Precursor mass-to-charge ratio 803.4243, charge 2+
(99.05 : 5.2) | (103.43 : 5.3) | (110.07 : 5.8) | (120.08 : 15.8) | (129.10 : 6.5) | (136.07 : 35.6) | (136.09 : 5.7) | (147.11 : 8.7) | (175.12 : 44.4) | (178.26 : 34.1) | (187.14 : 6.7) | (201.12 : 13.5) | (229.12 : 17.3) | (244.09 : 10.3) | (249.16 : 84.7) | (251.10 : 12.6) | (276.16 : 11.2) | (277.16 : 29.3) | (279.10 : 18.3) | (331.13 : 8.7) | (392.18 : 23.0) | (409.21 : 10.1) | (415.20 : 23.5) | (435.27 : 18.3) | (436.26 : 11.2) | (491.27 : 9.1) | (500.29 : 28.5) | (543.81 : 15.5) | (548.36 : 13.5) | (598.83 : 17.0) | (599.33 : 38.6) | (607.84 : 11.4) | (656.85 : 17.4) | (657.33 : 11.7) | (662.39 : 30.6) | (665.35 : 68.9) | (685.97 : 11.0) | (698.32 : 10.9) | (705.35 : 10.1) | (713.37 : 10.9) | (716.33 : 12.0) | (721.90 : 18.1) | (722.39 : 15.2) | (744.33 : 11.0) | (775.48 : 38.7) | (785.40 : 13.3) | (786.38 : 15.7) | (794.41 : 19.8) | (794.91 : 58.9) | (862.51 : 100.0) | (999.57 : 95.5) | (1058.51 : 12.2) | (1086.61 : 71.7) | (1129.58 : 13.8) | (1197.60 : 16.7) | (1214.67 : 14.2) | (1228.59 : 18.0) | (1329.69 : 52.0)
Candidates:
- YIDQSHSLNLFLR, confident, 99%
Modified residues: none
Calculated monoisotopic mass: 1604.8311 Da
Bond coverage: 11 of 12
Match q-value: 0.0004
Measured neutral mass: 1604.834 Da
Annotation: 110.07 (Imm-H), 120.08 (Imm-F), 136.07 (Imm-Y), 175.12 (y1+), 201.12 (SL internal), 229.12 (ID internal), 244.09 (DQ internal), 249.16 (a2+), 277.16 (b2+), 331.13 (DQS internal), 392.18 (b3+), 435.27 (y3+), 500.29 (y8++), 543.81 (y9++), 548.36 (y4+), 598.83 (y10-H2O++), 599.33 (y10-NH3++), 607.84 (y10++), 662.39 (y5+), 665.35 (y11++), 713.37 (y12-NH3++), 716.33 (a6+), 721.90 (y12++), 744.33 (b6+), 775.48 (y6+), 794.41 (p-H2O++), 794.91 (p-NH3++), 862.51 (y7+), 999.57 (y8+), 1058.51 (b9+), 1086.61 (y9+), 1214.67 (y10+), 1329.69 (y11+)

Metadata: Sample details: organism: Saccharomyces cerevisiae. Cleaved with trypsin. Tandem mass spectra were obtained by HCD.